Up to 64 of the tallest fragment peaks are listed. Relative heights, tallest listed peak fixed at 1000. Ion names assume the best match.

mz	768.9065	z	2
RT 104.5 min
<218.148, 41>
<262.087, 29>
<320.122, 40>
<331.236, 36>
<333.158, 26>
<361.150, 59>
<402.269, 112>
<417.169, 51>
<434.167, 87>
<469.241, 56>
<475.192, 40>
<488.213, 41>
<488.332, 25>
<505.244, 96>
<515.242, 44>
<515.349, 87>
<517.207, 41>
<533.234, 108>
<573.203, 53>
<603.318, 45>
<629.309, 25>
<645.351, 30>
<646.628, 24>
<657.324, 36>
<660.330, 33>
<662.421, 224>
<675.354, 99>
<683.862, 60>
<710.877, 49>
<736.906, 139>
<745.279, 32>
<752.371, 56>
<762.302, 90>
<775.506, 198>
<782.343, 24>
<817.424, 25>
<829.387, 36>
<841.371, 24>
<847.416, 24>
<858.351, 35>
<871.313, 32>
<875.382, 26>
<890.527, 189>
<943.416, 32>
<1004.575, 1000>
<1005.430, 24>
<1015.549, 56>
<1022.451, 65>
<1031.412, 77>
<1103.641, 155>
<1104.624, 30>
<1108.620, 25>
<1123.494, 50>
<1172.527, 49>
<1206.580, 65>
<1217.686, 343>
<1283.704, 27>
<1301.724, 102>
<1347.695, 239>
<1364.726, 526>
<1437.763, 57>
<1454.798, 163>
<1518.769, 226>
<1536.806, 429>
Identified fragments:
ion	m/z
y2	218.148
y3	331.236
y4	402.269
y5	515.349
y6	662.421
y7	775.506
y8	890.527
y9	1004.575
y10	1103.641
y11	1217.686
y12	1364.726
b3	320.122
b4	434.167
b5	533.234
b7	762.302
b8	875.382
b9	1022.451
b11	1206.580
y12-NH3	1347.695
b5-CH4SO	469.241
b7-NH3	745.279
b8-NH3	858.351
b9-NH3	1005.430
a5	505.244
precursor-CH4SO(2+)	736.906
precursor	1536.806
internal-M[+15.9949]NV	361.150
internal-M[+15.9949]NVN	475.192
Rank 1: TAM[+15.9949]NVNDLFLAIAK
Certainty: confident, 99%
Other contenders: none in contention
Modifications: oxidation on M3; Chemical formula: C68H113N17O21S; Mass error: -2.2 ppm; Intensity explained: 71%; Bond coverage: 11 of 13; From protein: Ras-related protein Rab-5B (RAB5B, P61020); Position in protein: 166-179

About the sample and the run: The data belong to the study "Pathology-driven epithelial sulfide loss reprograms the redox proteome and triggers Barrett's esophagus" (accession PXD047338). Species of origin: Homo sapiens. Biopsies lysed in HEN buffer with NBF-Cl; persulfidated proteins enriched (dimedone-based switch) or total proteome after methanol/chloroform precipitation; trypsin digestion, HLB desalting; nanoLC C18 gradient, timsTOF Pro 2 PASEF DDA; PEAKS Online. The sample: material: esophageal biopsy. Proteins were proteolysed with trypsin. The mass spectrometer used for acquisition was timsTOF Pro 2.